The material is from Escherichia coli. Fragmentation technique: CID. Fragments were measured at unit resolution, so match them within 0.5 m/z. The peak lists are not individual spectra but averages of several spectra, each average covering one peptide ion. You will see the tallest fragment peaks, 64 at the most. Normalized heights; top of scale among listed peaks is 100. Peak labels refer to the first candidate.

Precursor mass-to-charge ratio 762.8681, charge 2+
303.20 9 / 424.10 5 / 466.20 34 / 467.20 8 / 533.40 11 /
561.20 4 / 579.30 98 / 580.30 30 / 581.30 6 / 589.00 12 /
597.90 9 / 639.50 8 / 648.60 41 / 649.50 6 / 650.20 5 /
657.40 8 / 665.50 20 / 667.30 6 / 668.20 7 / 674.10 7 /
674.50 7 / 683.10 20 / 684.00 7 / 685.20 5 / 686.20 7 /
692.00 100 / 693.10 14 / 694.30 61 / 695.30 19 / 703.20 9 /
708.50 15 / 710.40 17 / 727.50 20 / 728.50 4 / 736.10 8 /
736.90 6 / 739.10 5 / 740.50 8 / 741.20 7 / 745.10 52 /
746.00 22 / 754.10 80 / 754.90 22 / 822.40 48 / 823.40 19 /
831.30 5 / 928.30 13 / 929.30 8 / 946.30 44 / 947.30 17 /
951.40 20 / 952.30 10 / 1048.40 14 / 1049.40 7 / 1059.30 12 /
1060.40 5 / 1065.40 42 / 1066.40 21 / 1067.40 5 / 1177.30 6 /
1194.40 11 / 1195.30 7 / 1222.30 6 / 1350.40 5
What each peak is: 303.20 = y2 | 466.20 = y3 | 579.30 = y4 | 694.30 = y5 | 822.40 = y6 | 951.40 = y7 | 1065.40 = y8 | 533.40 = y8 2+ | 1194.40 = y9 | 597.90 = y9 2+ | 648.60 = y10 2+ | 692.00 = y11 2+ | 727.50 = y12 2+ | 703.20 = b7 | 831.30 = b8 | 946.30 = b9 | 1059.30 = b10 | 561.20 = y4-H2O | 1048.40 = y8-NH3 | 686.20 = b7-NH3 | 928.30 = b9-H2O | 754.10 = prec-H2O 2+ | 467.20 = y3 iso1 | 580.30 = y4 iso1 | 695.30 = y5 iso1 | 823.40 = y6 iso1 | 947.30 = b9 iso1 | 952.30 = y7 iso1 | 1049.40 = y8-NH3 iso1 | 1060.40 = b10 iso1 | 1066.40 = y8 iso1 | 1195.30 = y9 iso1
Assignment: AASTENEKDLYQR, 99%
Modifications: none | Molecular formula: C63H101N19O25 | Matched intensity: 71% | Residues whose order the peaks leave open: Q12-R13